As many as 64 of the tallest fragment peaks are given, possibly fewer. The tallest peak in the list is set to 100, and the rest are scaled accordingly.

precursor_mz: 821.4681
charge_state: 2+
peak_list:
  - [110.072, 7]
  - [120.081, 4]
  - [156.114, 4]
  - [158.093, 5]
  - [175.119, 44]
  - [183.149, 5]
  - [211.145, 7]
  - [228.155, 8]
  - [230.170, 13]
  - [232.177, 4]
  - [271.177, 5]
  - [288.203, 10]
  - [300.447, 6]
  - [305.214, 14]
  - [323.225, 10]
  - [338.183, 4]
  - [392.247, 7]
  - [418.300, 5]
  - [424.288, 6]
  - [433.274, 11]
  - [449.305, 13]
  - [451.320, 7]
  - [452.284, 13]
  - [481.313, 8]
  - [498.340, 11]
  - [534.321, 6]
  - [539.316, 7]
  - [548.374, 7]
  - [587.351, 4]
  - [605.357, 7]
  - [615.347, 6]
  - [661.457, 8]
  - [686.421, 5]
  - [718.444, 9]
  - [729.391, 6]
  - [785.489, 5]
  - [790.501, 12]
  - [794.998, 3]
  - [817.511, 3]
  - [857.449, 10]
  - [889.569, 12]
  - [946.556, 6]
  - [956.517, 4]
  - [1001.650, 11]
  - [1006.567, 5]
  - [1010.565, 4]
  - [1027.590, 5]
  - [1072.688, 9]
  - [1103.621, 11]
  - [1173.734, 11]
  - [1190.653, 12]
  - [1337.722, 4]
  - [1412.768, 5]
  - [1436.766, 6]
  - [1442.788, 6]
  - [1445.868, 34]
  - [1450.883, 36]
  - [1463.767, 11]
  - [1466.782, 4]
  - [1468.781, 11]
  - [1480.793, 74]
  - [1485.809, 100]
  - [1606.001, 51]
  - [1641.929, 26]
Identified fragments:
- 175.119: y1
- 288.203: y2
- 498.340: y4
- 686.421: y6
- 785.489: y7
- 1027.590: y9
- 1190.653: y10
- 452.284: b1
- 615.347: b2
- 729.391: b3
- 857.449: b4
- 956.517: b5
- 158.093: y1-NH3
- 271.177: y2-NH3
- 481.313: y4-NH3
- 1010.565: y9-NH3
- 424.288: a1
- 587.351: a2
- 1641.929: precursor
- 120.081: immonium F
- 305.214: whole tag
Match: [+304.2071]-FYNQVSTPLLR
Conf.: 99%
Chemical formula: C70[13C]7H121N17[15N]2O20; Theoretical neutral mass: 1640.9211 Da; Intensity explained: 26%; Neutral mass: 1640.922 Da

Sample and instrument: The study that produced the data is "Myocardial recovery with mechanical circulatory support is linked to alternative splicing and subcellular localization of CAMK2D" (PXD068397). Species sampled: Homo sapiens. Proteins were cut into peptides with trypsin. Measured on Q Exactive HF-X. Charge deconvolution was applied to those fragments whose charge was readable.